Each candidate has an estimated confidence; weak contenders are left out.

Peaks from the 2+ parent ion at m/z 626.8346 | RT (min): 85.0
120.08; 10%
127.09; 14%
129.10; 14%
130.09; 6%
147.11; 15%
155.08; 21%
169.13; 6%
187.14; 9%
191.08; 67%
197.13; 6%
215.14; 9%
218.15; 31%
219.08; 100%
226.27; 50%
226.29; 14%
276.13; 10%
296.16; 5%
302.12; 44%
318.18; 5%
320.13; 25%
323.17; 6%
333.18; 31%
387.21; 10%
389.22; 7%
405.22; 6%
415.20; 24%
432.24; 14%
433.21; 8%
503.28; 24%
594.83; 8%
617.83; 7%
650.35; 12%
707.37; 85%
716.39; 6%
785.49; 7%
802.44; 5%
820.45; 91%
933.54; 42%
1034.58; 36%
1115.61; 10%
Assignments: y1 +K 147.11, y2 +A 218.15, y3 +D 333.18, y4 +V 432.24, y5 +A 503.28, y6 +F 650.35, y7 +G 707.37, y8 +L 820.45, y9 +I 933.54, y10 +T 1034.58, b2 +M(+15.99)A 219.08, b3 +T 320.13, b4 +I 433.21, y1-H2O 129.10, y1-NH3 130.09, y8-H2O 802.44, b2-CH4SO 155.08, b3-H2O 302.12, b4-H2O 415.20, a2 191.08, a4 405.22, prec-CH4SO 2+ 594.83, prec-H2O 2+ 617.83, internal-TI-CO 187.14, internal-TI-H2O 197.13, internal-TI 215.14, internal-GFA 276.13, internal-LGF 318.18, internal-LGFA 389.22, Imm-F 120.08
Ranked matches:
1. M(+15.99)ATILGFAVDAK: 99%
Elemental formula: C56H93N13O17S; Calculated mass: 1251.6533 Da; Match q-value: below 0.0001; Protein: Eukaryotic translation initiation factor 3 subunit A (CHLRE_13g564250v5, A0A2K3CZ51); Protein's organism: Chlamydomonas reinhardtii; Order not shown by the fragments: M1-A2

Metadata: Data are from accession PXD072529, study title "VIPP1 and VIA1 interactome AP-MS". Species in the dataset: Synechocystis sp. PCC 6803 and Chlamydomonas reinhardtii. Sample conditions: extract: co-immunoprecipitation eluate, in-gel trypsin digest. The protein sample was treated with trypsin for digestion. Fragmentation used: HCD.